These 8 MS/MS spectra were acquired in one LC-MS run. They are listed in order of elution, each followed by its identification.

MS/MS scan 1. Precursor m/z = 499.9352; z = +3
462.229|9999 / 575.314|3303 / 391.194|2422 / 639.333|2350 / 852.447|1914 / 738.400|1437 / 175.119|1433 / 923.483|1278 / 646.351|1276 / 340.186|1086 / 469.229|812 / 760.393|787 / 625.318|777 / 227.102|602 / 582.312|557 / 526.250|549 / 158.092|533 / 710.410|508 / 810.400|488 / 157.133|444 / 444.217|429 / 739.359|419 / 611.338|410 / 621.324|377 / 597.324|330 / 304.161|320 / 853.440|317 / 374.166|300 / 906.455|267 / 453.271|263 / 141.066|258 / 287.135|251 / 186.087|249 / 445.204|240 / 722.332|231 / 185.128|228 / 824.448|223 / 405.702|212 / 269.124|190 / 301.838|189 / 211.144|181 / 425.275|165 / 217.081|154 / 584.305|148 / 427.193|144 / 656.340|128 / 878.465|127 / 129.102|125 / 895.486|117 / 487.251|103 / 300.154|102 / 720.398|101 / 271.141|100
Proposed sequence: IPELEGVNALASER
Confidence: firm
Matched intensity: 91%; Stretches of unproven order: I1-P2
Matched peaks:
462.229 → y4
575.314 → y5
391.194 → y3
639.333 → b6
852.447 → b8
738.400 → b7
175.119 → y1
923.483 → b9
646.351 → y6
340.186 → b3
469.229 → int(PELE)
760.393 → y7
625.318 → int(PELEGV)
227.102 → int(PE)
582.312 → b5
526.250 → int(PELEG)
158.092 → y1-NH3
710.410 → a7
157.133 → int(AL-CO)
444.217 → y4-H2O
611.338 → a6
621.324 → b6-H2O
304.161 → y2
374.166 → y3-NH3
906.455 → b9-NH3
453.271 → b4
287.135 → y2-NH3
186.087 → int(NA)
445.204 → y4-NH3
185.128 → int(AL)
824.448 → a8
211.144 → b2
425.275 → a4
217.081 → int(SE)
895.486 → a9
300.154 → int(LEG)
720.398 → b7-H2O
271.141 → int(GVN)

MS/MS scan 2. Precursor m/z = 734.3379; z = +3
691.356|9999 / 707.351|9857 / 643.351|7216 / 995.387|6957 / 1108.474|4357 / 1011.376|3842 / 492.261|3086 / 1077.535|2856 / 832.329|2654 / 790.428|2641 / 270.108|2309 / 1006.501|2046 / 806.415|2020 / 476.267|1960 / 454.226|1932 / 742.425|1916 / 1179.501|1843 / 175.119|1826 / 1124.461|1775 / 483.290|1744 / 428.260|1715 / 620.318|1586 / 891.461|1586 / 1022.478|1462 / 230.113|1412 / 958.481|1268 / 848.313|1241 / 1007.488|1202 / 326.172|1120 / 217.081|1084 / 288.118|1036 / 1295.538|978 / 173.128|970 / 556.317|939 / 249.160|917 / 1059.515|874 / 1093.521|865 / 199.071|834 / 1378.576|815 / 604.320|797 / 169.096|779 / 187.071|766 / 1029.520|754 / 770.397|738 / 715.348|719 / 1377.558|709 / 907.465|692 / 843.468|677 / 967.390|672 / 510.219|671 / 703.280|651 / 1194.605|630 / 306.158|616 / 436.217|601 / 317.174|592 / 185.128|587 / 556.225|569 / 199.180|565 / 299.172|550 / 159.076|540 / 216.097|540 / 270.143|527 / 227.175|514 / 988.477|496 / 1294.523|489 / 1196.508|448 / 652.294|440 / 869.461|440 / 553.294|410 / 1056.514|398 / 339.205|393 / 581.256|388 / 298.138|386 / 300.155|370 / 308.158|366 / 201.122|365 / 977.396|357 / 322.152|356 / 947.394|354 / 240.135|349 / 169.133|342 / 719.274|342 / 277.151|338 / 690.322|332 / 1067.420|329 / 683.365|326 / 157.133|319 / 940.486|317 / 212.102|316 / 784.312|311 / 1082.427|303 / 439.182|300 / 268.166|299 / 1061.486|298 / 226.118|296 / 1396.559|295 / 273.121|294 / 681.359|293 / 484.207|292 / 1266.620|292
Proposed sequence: GETMHFEYIADTVSQGLM(ox)R
Confidence: firm
Matched intensity: 47%; Stretches of unproven order: G1-E2, M4-H5, G16-L17
Matched peaks:
707.351 → y6
643.351 → y6-CH4SO
995.387 → b8
1108.474 → b9
492.261 → y4
832.329 → b7
270.108 → b3-H2O
806.415 → y7
1179.501 → b10
175.119 → y1
428.260 → y4-CH4SO
620.318 → y5
1022.478 → y9
288.118 → b3
556.317 → y5-CH4SO
1093.521 → y10
187.071 → b2
1377.558 → b12-H2O
907.465 → y8
843.468 → y8-CH4SO
967.390 → a8
703.280 → b6
556.225 → b5
299.172 → int(QGL)
159.076 → a2
1294.523 → b11
581.256 → b10-H2O++
300.155 → int(IAD)
977.396 → b8-H2O
322.152 → y2
690.322 → y6-NH3
273.121 → int(SQG)

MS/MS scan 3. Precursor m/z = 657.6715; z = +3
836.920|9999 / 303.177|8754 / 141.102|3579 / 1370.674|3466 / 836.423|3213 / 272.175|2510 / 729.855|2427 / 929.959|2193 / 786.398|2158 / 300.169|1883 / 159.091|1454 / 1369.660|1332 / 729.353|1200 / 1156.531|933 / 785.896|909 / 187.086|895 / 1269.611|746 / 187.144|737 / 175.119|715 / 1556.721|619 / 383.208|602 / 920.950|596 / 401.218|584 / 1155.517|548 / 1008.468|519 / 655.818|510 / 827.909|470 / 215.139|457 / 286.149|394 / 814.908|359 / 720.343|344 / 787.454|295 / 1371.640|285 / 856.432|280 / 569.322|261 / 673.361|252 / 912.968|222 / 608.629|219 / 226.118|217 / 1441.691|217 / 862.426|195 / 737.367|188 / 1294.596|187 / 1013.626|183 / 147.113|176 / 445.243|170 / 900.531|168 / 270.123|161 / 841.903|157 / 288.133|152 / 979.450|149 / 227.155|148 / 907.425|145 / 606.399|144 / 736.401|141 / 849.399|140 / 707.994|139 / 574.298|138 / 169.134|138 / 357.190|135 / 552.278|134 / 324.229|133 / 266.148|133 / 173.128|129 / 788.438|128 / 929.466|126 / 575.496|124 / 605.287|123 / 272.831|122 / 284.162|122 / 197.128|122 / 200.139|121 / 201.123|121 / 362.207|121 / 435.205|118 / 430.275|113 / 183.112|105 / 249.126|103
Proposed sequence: IWTLFTTLEEYRDQR
Confidence: firm
Matched intensity: 40%; Stretches of unproven order: T7-E10, R12-D13
Matched peaks:
303.177 → y2
836.423 → y13++
272.175 → a2
300.169 → b2
159.091 → imm. W
729.353 → y11++
785.896 → y12++
175.119 → y1
383.208 → b3-H2O
920.950 → y14-NH3++
401.218 → b3
655.818 → y10++
827.909 → y13-NH3++
286.149 → y2-NH3
720.343 → y5-NH3
737.367 → y5
574.298 → y4
929.466 → y14++
605.287 → y9++
362.207 → int(TLF)

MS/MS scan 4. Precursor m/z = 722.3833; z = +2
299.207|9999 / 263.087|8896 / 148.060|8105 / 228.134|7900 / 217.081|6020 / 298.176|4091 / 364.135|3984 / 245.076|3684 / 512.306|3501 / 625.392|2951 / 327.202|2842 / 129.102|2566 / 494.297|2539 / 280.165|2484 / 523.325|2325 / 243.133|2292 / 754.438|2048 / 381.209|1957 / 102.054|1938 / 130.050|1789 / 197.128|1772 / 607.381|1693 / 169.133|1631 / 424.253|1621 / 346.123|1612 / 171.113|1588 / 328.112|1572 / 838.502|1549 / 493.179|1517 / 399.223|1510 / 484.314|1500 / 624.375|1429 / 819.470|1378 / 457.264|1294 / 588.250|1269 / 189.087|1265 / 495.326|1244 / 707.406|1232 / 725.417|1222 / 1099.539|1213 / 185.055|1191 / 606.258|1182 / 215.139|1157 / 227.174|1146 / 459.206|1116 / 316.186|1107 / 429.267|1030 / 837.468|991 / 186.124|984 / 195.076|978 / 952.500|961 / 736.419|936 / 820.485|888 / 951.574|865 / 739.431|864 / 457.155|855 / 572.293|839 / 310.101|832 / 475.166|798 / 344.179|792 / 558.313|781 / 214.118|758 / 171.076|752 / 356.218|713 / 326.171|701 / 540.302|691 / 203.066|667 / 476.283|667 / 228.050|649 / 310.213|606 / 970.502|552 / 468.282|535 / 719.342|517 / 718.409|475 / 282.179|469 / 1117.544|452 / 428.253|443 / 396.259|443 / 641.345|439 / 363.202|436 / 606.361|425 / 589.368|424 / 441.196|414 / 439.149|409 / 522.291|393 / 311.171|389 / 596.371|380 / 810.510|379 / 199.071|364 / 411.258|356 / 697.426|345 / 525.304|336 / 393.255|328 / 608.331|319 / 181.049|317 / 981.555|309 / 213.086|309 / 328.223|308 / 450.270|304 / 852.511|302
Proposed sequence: LGGVPVTTLLETDE
Confidence: firm
Matched intensity: 65%; Stretches of unproven order: L1-G2
Matched peaks:
299.207 → a4
263.087 → y2
148.060 → y1
228.134 → b3
298.176 → int(PVT)
364.135 → y3
245.076 → y2-H2O
512.306 → int(PVTTL)
625.392 → int(PVTTLL)
327.202 → b4
280.165 → int(PVT-H2O)
523.325 → b6
102.054 → imm. E
130.050 → y1-H2O
424.253 → b5
346.123 → y3-H2O
171.113 → b2
838.502 → b9
493.179 → y4
399.223 → int(PVTT)
624.375 → b7
457.264 → int(TLLE)
588.250 → y5-H2O
495.326 → a6
707.406 → b8-H2O
725.417 → b8
1099.539 → y10-H2O
606.258 → y5
459.206 → int(LETD)
316.186 → int(TTL)
429.267 → int(TTLL)
820.485 → b9-H2O
951.574 → b10
475.166 → y4-H2O
344.179 → int(LET)
214.118 → int(GGV)
356.218 → int(LLE)
326.171 → int(LET-H2O)
310.213 → int(TLL-H2O)
719.342 → y6
1117.544 → y10
396.259 → a5
606.361 → b7-H2O
311.171 → int(GGVP)
810.510 → a9
697.426 → a8
328.223 → int(TLL)

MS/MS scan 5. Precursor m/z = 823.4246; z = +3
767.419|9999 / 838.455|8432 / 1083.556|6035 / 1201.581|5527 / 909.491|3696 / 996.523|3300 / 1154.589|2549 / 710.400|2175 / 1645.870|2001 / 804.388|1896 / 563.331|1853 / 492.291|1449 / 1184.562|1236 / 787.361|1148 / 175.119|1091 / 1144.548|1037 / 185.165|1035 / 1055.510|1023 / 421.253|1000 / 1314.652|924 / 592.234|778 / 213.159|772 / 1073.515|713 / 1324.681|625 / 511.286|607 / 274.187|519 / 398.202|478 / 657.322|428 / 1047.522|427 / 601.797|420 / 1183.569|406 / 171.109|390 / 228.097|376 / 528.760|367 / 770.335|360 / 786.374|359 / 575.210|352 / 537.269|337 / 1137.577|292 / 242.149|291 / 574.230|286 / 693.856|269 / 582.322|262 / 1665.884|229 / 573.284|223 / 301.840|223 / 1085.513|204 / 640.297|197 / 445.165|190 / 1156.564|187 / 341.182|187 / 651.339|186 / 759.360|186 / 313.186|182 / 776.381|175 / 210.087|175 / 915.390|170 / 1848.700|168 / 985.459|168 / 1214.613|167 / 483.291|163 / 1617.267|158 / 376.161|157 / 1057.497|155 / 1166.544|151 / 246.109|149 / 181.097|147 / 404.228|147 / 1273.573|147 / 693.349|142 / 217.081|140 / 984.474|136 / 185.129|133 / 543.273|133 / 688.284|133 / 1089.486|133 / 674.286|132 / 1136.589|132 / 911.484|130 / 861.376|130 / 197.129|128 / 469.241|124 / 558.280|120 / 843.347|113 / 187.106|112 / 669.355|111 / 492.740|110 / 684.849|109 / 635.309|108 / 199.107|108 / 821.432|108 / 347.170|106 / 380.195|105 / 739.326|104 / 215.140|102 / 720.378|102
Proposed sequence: IVSENNFPTAAGLASSAAGFAAFVR
Confidence: firm
Matched intensity: 85%; Stretches of unproven order: I1-V2, S3-N5, P8-A10
Matched peaks:
767.419 → y7
838.455 → y8
1083.556 → y11
1201.581 → b12
909.491 → y9
996.523 → y10
1154.589 → y12
710.400 → y6
804.388 → b7
563.331 → y5
492.291 → y4
1184.562 → b12-NH3
787.361 → b7-NH3
175.119 → y1
1144.548 → b11
185.165 → a2
1055.510 → b10-H2O
421.253 → y3
1314.652 → b13
213.159 → b2
1073.515 → b10
1324.681 → y14
511.286 → int(PTAAGL)
274.187 → y2
398.202 → int(PTAAG)
657.322 → b6
1183.569 → b12-H2O
228.097 → int(ASS-H2O)
786.374 → b7-H2O
1137.577 → y12-NH3
242.149 → int(AGL)
640.297 → b6-NH3
445.165 → int(SENN)
341.182 → int(PTAA)
313.186 → int(AAGL)
985.459 → b9-NH3
376.161 → int(NNF)
246.109 → int(ASS)
181.097 → int(PT-H2O)
404.228 → y3-NH3
217.081 → int(SE)
984.474 → b9-H2O
185.129 → int(LA)
543.273 → b5
1136.589 → y12-H2O
187.106 → int(VS)
199.107 → int(PT)
821.432 → y8-NH3
347.170 → int(AAGF)

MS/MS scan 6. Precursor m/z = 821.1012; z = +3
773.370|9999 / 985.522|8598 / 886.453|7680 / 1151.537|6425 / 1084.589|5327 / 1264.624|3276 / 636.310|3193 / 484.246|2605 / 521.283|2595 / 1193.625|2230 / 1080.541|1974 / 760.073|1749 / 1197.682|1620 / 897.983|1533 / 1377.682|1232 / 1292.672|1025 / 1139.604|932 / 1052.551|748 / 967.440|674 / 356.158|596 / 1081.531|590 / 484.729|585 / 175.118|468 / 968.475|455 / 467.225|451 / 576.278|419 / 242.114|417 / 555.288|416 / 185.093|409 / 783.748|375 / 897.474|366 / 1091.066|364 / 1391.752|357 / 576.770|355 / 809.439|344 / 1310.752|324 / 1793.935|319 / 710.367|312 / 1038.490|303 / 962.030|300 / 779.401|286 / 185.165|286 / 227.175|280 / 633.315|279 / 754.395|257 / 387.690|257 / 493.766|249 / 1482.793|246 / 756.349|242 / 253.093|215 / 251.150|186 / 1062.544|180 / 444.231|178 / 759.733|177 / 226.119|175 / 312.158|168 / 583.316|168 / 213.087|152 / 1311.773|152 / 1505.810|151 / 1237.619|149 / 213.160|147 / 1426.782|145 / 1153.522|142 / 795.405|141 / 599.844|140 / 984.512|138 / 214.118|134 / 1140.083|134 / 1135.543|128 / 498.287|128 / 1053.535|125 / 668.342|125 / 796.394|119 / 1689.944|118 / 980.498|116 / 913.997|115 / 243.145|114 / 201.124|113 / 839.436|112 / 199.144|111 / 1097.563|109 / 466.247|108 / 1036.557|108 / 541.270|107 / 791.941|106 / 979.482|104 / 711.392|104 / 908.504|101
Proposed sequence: (ac)-AAPGSNKPDVGDILVVIHDFQAR
Confidence: firm
Matched intensity: 70%; Stretches of unproven order: A1-A2, P3-K7, P8-V10, G11-D12, F20-A22
Matched peaks:
773.370 → y6
985.522 → y8
886.453 → y7
1151.537 → b12
1084.589 → y9
1264.624 → b13
636.310 → y5
521.283 → y4
1197.682 → y10
1377.682 → b14
356.158 → int(PGSN)
175.118 → y1
576.278 → b12++
242.114 → int(PGS)
185.093 → b2
897.474 → y16++
1310.752 → y11
1793.935 → y16
185.165 → int(LV-CO)
227.175 → int(IL)
1482.793 → y13
756.349 → y6-NH3
253.093 → int(HD)
251.150 → int(IH)
759.733 → y21+++
226.119 → int(APG)
312.158 → int(PDV)
213.087 → int(PD)
213.160 → int(LV)
1053.535 → y19-NH3++
668.342 → b7
243.145 → int(NK)
199.144 → int(VV)
979.482 → b10

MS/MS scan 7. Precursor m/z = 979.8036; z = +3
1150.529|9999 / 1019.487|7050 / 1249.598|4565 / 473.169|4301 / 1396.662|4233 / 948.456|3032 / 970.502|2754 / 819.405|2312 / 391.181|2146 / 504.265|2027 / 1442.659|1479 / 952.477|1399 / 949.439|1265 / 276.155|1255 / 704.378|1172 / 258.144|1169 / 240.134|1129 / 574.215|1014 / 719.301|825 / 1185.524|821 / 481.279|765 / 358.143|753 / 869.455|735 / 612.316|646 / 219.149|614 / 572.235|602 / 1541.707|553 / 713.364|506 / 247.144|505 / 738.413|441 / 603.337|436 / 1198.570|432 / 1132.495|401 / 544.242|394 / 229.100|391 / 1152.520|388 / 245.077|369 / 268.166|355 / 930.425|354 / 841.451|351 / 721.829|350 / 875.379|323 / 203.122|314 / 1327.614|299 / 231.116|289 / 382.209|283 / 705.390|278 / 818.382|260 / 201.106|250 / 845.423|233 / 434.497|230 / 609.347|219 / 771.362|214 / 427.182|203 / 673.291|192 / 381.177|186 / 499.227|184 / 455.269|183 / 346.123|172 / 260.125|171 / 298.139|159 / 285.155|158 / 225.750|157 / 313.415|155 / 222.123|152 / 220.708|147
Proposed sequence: EKPVANVMTPMEDVFVMAEDTVLDEK
Confidence: firm
Matched intensity: 87%; Stretches of unproven order: E1-K2, P3-V7, P10-D13, E25-K26
Matched peaks:
1150.529 → y10
1019.487 → y9
1249.598 → y11
473.169 → int(PMED)
1396.662 → y12
948.456 → y8
970.502 → b9
819.405 → y7
391.181 → y3
504.265 → y4
1442.659 → b13
952.477 → b9-H2O
276.155 → y2
704.378 → y6
258.144 → b2
240.134 → b2-H2O
719.301 → int(PMEDVF)
481.279 → int(PVANV)
358.143 → int(PME)
869.455 → b8
612.316 → int(PVANVM)
219.149 → int(VF-CO)
572.235 → int(PMEDV)
1541.707 → b14
247.144 → int(VF)
738.413 → b7
603.337 → y5
229.100 → int(PM)
245.077 → int(ED)
268.166 → int(PVA)
930.425 → y8-H2O
721.829 → b13++
203.122 → int(VM-CO)
231.116 → int(VM)
382.209 → int(PVAN)
201.106 → int(PM-CO)
771.362 → b14++
346.123 → int(EDT)
285.155 → int(VAN)

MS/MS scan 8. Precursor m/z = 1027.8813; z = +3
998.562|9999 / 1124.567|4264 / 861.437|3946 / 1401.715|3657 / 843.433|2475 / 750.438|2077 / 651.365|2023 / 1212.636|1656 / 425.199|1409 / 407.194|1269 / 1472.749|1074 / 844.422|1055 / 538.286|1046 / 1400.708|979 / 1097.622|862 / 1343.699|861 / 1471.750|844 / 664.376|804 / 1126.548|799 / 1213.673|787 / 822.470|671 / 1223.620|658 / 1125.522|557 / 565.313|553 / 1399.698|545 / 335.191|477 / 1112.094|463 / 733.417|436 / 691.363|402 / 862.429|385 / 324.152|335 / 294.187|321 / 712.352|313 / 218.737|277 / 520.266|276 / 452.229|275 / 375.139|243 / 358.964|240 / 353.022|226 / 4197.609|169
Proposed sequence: ALSATFNGVPPETLLVAGMDVPPAWLVTSK
Confidence: good
Matched intensity: 61%; Stretches of unproven order: A1-V9, P10-V16, P22-A24, W25-V27, T28-K30
Matched peaks:
998.562 → y9
861.437 → b9
843.433 → b9-H2O
651.365 → int(PPETLL)
1212.636 → y11
425.199 → int(PPET)
1472.749 → y14 iso1
844.422 → b9-NH3
538.286 → int(PPETL)
1400.708 → y13
1097.622 → y10
1343.699 → y12
1471.750 → y14
664.376 → int(PPAWLV)
335.191 → y3
733.417 → y6
324.152 → int(PPE)

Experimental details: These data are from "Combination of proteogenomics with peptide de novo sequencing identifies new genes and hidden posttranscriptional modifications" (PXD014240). Sample source (organism): Sordaria macrospora. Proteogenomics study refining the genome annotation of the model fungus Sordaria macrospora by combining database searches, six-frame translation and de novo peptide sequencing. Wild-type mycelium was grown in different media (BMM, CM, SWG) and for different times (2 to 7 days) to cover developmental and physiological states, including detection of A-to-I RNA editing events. Experimental condition: strain: R19027 (wild type); genotype: wild type; genome: PRJNA391581; material: mycelium; time: 7 days; medium: BMM liquid medium; method: trypsin digestion, pH 8. Protease: trypsin.